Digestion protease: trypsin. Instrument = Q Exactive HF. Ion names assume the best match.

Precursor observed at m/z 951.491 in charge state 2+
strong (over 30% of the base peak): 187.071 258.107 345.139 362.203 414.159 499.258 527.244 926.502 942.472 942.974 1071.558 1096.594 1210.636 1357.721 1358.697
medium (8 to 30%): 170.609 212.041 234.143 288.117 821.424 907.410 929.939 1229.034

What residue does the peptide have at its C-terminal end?
Lysine, i.e. K.

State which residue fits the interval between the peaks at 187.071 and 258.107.
Taking the difference yields 71.036, in agreement with alanine (A), residue mass 71.037.

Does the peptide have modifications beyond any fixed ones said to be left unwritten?
No reportable modification.

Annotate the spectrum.
187.071 b2 | 234.143 y2 | 258.107 b3 | 345.139 b4 | 362.203 y4 | 414.159 b5-H2O | 499.258 y5 | 527.244 b6-H2O | 926.502 y9 | 942.472 prec-H2O^2 | 942.974 prec-NH3^2 | 1096.594 y11 | 1210.636 y12 | 1357.721 y13

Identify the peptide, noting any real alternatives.
DAASSIFNGIGKIEHGASK
Est. probability: 99%
Alternative assignments: none close

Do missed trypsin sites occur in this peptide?
Yes, 1; the enzyme did not cut after K12.

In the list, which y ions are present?
y2, y4, y5, y9, y11, y12 and y13.